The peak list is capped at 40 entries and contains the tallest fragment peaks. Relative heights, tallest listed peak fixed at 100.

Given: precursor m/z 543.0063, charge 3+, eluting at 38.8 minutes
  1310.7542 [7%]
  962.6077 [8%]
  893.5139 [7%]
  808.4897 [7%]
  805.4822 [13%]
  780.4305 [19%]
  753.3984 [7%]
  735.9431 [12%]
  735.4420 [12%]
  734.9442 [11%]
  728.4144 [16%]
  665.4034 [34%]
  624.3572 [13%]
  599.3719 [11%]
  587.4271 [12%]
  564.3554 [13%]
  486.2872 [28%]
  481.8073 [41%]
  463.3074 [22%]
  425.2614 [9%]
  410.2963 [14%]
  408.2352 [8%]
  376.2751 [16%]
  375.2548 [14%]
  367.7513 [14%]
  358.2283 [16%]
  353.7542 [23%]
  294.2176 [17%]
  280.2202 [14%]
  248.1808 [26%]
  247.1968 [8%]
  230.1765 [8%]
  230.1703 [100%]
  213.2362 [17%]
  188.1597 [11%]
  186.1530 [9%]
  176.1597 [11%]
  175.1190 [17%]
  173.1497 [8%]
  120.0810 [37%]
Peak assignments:
m/z 120.08: imm F
m/z 230.17: whole tag
m/z 294.22: b1 2+
m/z 367.75: b2 2+
m/z 376.28: y1
m/z 463.31: y2
m/z 481.81: b4 2+
m/z 564.36: y3
m/z 587.43: b1
m/z 665.40: y4
m/z 780.43: y5
m/z 893.51: y6
m/z 962.61: b4
Suggested sequence: [+229.1629]-K[+229.1629]FIDTTSK[+229.1629] (prob. 99%)
Modified residues: a TMT 6/10/11-plex tag on the N-terminus, a TMT 6/10/11-plex tag on K1 and a TMT 6/10/11-plex tag on K8 | Molecular formula: C66[13C]12H130N13[15N]3O20 | Intensity explained: 49% | Cleavages seen: 7 of 7 | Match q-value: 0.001 | Stretches of unproven order: none

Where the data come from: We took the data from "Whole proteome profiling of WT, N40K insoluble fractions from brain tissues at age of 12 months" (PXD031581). Sampled organism(s): Mus musculus. The sample: run type: fraction series; material: hippocampus; time: 12 months of age; extract: RIPA-insoluble fraction (8 M urea, 2% SDS); tmt mix: wild type and N40K transgenic; fraction: 32. Enzymatic digestion was performed using trypsin. Instrument: Q Exactive HF (fragmentation by HCD).